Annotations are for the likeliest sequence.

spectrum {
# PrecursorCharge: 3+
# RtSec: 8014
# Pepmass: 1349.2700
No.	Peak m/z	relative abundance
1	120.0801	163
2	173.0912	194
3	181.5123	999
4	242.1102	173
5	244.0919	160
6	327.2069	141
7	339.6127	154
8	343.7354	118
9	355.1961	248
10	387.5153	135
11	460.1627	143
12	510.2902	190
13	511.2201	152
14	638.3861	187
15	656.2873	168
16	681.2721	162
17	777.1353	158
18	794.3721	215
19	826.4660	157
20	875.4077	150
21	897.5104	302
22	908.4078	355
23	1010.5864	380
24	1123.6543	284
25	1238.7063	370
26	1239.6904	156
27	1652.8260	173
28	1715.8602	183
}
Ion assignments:
m/z 681.27: y6
m/z 794.37: y7 +L
m/z 908.41: y8 +N
m/z 173.09: b2 +TA
m/z 826.47: b8
m/z 897.51: b9 +A
m/z 1010.59: b10 +L
m/z 1123.65: b11 +L
m/z 1238.71: b12 +D
m/z 242.11: b3-H2O
m/z 355.20: b4-H2O
m/z 244.09: internal-QD
m/z 510.29: internal-PEVAL
m/z 120.08: immonium F
Proposed peptides:
  TASIKPEVALLDTQDMENMSDDDGWEFVNLGDQQSF	0.90
Chemical formula: C173H261N43O65S2; Calculated monoisotopic mass: 4044.7881 Da; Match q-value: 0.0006; Species: Homo sapiens; Neutral mass: 4044.788 Da; Order not shown by the fragments: T1-A2, S3-V8, T13-V28, G31-F36

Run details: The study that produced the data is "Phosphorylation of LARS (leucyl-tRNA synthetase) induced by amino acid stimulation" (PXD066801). The biological material was derived from Homo sapiens. Recorded for this sample: strain: HEK293T; material: cells; genotype: overexpression of FLAG-tagged LARS; extract: anti-FLAG affinity purification, in-gel digest of LARS band. Protein digestion was performed with trypsin. Acquisition instrument: Orbitrap Eclipse.